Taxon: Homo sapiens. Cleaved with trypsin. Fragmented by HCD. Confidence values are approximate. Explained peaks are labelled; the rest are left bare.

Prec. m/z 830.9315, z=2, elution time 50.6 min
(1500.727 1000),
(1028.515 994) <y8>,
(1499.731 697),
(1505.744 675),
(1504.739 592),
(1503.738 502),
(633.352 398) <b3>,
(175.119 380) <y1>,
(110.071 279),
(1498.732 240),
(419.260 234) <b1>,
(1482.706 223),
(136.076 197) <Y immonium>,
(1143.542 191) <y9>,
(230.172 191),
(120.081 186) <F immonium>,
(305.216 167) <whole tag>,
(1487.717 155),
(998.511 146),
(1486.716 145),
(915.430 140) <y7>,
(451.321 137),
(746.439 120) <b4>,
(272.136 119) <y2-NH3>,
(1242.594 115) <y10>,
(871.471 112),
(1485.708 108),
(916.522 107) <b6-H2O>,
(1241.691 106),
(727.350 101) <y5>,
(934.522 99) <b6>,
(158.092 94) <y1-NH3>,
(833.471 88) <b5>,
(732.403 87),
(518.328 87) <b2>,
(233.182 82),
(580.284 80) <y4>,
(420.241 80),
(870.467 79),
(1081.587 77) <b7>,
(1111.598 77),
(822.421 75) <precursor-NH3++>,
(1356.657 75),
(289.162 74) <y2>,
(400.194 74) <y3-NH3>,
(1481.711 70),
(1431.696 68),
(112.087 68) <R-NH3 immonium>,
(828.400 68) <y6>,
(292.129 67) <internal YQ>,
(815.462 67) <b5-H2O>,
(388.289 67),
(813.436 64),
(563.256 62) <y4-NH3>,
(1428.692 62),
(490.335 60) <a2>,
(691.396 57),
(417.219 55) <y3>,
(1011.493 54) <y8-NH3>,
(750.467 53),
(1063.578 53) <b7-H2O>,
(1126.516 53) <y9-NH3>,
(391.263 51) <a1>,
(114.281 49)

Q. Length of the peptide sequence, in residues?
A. 11 residues in total.

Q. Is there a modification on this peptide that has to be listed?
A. Yes, specifically a TMTpro tag on the N-terminus.

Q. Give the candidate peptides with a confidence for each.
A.
1. (+304.21)-NVDLSTFYQNR | 0.99